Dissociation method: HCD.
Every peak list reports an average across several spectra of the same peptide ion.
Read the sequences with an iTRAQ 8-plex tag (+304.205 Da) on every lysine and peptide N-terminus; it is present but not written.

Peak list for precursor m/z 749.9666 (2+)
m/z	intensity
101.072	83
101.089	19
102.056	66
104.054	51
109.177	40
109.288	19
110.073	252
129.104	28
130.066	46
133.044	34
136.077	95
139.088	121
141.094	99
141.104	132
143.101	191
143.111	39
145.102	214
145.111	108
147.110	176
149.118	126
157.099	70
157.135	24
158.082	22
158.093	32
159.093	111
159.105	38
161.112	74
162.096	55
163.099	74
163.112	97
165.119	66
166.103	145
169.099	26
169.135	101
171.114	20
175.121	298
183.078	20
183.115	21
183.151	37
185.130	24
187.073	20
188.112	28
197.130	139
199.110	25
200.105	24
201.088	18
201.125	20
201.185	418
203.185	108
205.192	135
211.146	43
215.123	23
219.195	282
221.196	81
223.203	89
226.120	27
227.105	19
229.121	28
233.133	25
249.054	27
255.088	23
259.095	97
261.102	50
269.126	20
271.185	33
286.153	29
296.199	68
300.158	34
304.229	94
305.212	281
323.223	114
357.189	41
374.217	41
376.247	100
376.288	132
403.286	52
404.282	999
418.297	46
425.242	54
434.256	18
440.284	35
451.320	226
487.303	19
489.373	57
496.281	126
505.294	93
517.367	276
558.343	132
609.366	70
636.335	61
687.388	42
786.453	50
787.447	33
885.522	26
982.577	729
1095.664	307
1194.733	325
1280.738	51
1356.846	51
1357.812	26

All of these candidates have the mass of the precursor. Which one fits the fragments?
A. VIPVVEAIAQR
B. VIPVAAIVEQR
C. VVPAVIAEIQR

Answer: A
The counts of b and y ions that match are 11 for A, 7 for B and 3 for C.

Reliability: 99%
Fragment annotation:
mz,ion
175.12,y1
374.22,y3
487.30,y4
558.34,y5
687.39,y6
786.45,y7
885.52,y8
982.58,y9
1095.66,y10
404.28,b1
517.37,b2
158.09,y1-NH3
286.15,y2-NH3
357.19,y3-NH3
434.26,y8-H2O++
376.29,a1
489.37,a2
296.20,internal PVV
300.16,internal VEA
425.24,internal PVVE
496.28,internal PVVEA
609.37,internal PVVEAI
101.07,imm(Q)
102.06,imm(E)
305.21,tag ion
787.45,y7 isotope